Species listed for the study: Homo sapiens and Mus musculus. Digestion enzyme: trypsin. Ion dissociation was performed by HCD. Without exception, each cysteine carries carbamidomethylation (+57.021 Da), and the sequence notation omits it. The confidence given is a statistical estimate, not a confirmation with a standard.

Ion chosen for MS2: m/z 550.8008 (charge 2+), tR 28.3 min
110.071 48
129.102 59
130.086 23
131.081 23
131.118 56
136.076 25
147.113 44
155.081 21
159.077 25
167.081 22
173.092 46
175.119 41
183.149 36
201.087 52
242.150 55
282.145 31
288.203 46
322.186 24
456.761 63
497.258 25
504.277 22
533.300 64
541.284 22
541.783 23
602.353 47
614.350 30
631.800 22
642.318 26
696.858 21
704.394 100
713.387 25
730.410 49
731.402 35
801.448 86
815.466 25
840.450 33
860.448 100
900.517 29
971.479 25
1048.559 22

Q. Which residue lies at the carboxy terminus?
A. It is lysine (K).

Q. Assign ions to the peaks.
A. [(147.113, "y1 +K"), (602.353, "y6"), (730.410, "y7 +Q"), (801.448, "y8 +A"), (900.517, "y9 +V"), (201.087, "b2 +EA"), (129.102, "y1-H2O"), (130.086, "y1-NH3"), (713.387, "y7-NH3"), (282.145, "b3-H2O"), (173.092, "a2"), (242.150, "int(AVA)")]

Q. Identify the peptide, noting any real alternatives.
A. EAVAQAVEGVK, 99%